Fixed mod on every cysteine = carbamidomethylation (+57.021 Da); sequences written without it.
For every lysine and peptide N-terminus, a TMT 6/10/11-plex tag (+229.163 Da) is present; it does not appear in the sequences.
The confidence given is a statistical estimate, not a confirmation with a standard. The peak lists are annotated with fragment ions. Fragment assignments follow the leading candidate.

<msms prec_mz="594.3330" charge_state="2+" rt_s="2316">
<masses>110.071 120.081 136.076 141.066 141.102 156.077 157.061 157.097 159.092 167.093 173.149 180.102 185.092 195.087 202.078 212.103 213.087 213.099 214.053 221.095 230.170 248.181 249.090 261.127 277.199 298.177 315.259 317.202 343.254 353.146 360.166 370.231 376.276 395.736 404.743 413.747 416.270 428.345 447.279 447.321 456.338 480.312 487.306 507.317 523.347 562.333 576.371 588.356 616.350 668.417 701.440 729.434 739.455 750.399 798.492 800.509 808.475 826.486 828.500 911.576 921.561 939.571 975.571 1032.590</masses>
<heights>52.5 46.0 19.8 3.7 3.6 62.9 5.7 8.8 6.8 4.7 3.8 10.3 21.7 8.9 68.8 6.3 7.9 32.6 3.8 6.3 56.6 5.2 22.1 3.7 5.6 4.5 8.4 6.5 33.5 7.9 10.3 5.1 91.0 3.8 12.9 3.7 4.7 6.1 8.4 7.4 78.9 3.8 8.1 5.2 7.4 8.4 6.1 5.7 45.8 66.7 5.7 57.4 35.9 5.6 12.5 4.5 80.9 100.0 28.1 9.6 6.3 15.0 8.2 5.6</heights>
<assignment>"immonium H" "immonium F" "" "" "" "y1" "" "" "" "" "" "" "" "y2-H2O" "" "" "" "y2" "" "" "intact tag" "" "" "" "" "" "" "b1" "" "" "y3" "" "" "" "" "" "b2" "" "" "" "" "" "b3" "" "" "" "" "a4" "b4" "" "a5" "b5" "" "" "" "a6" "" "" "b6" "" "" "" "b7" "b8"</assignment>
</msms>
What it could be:
- SVAELVFGH, near certain
PTMs: only the fixed ones | Precursor error: -2.9 ppm | Matched intensity: 35% | Backbone bonds with an ion: 8 of 8 | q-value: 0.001 | Precursor neutral mass: 1186.651 Da | Peptide ends: one end was not made by the enzyme

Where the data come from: The material is from Chryseobacterium sp. P567. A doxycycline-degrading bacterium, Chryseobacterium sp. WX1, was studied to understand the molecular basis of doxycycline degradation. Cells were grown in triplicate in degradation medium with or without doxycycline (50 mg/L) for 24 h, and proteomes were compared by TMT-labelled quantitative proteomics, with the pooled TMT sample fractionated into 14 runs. Sample details: strain: WX1; material: cells; time: 24 h; medium: doxycycline degradation medium. Peptides were produced with trypsin as the protease. Spectra were recorded on Orbitrap Exploris 480 using HCD fragmentation.